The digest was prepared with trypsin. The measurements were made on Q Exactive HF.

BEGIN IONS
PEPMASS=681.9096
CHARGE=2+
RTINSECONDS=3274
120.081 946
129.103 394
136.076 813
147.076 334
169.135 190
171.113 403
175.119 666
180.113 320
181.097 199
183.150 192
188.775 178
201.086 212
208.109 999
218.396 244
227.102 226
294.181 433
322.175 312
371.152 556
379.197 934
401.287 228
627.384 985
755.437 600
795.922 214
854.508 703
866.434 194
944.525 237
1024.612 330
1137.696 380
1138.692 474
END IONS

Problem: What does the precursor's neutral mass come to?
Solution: 1361.805 Da, where the mass equals 2 times (m/z − 1.00728).

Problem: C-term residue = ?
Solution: R, arginine.

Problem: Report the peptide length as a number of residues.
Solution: 12 amino acid residues.

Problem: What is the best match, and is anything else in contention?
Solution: QPLGLVQPEILR (very strong, 99%)

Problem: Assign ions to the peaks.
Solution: 171.113 is int(LG); 175.119 is y_1; 208.109 is b_2-H2O; 227.102 is int(PE); 322.175 is b_3-NH3; 379.197 is b_4-NH3; 401.287 is y_3; 627.384 is y_5; 755.437 is y_6; 854.508 is y_7; 944.525 is b_9-H2O; 1024.612 is y_9; 1137.696 is y_10; 1138.692 is y_10 M+1